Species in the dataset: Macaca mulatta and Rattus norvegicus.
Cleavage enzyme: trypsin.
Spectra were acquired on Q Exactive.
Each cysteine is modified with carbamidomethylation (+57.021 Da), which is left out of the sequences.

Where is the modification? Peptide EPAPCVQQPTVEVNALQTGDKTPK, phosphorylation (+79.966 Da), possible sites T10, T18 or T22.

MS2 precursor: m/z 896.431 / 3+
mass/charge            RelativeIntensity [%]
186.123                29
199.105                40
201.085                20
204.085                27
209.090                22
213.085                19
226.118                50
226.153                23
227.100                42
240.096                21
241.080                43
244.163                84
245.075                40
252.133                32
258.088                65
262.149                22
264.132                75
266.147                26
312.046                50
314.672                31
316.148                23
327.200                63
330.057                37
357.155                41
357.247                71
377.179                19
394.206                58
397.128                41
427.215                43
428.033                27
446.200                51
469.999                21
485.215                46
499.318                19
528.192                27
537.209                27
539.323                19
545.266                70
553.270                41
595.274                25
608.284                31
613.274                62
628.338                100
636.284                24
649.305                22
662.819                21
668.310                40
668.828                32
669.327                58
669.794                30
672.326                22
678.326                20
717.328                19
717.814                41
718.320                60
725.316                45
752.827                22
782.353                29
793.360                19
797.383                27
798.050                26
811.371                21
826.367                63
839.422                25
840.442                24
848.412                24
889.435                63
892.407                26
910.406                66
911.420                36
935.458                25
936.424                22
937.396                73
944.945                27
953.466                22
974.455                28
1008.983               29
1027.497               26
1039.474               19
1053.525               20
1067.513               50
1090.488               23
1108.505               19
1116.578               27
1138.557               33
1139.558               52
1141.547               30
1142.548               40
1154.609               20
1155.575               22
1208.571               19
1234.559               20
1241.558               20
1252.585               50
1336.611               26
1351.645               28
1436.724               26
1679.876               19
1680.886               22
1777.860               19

It is T22, and not T18, that fits y4 at 553.270, y5 at 668.310 and y6 at 725.316. Evidence: y7 at 826.367, y9 at 1067.513 and y11 at 1252.585. Fits T22. Does not fit T10. It is on T22, making the peptide EPAPCVQQPTVEVNALQTGDKT(ph)PK.

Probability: 0.99
What each peak is: 244.163 [y2 +PK], 553.270 [y4 +KT(ph)], 668.310 [y5 +D], 725.316 [y6 +G], 826.367 [y7 +T], 1067.513 [y9 +LQ], 1138.557 [y10 +A], 1252.585 [y11 +N], 1351.645 [y12 +V], 1777.860 [y16], 889.435 [y16++], 953.466 [y17++ +Q], 797.383 [y21+++], 227.100 [b2 +EP], 782.353 [b7], 910.406 [b8 +Q], 1108.505 [b10 +PT], 1336.611 [b12 +VE], 226.153 [y2-H2O], 327.200 [y3-H3PO4], 204.085 [y3-H2O++], 936.424 [y8-H2O], 937.396 [y8-NH3], 1154.609 [y11-H3PO4], 1234.559 [y11-H2O], 1679.876 [y16-H3PO4], 840.442 [y16-H3PO4++], 944.945 [y17-NH3++], 1008.983 [y18-NH3++], 209.090 [b2-H2O], 377.179 [b4-H2O], 537.209 [b5-H2O], 636.284 [b6-H2O], 892.407 [b8-H2O], 1090.488 [b10-H2O], 199.105 [a2], 266.147 [internal-PAP], 357.155 [internal-PCV], 427.215 [internal-PTVE], 485.215 [internal-PCVQ], 613.274 [internal-PCVQQ], 1680.886 [y16-H3PO4 iso1]